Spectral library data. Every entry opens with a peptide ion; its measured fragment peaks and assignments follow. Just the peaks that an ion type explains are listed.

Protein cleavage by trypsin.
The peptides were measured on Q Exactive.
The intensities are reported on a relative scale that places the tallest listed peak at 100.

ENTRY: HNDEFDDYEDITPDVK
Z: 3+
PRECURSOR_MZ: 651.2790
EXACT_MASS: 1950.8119
           peak_mz Relative intensity                ion
           136.076                100             imm. Y
           147.113                 14                 y1
           185.092                  4     internal-PD-CO
           201.124                  7     internal-DI-CO
           213.087                 15        internal-PD
           215.140                  4        internal-IT
           229.119                  3        internal-DI
           246.181                 32                 y2
           252.109                 13                 b2
           293.114                  6        internal-YE
           312.155                  6       internal-PDV
           330.166                  4       internal-DIT
           359.120                  4       internal-NDE
           361.209                  5                 y3
           458.261                 39                 y4
           496.179                 13                 b4
           559.309                 17                 y5
           643.248                  4                 b5
           758.274                 13                 b6
           787.420                 17                 y7
           873.302                 36                 b7
           916.465                  4                 y8
Conf.: 99%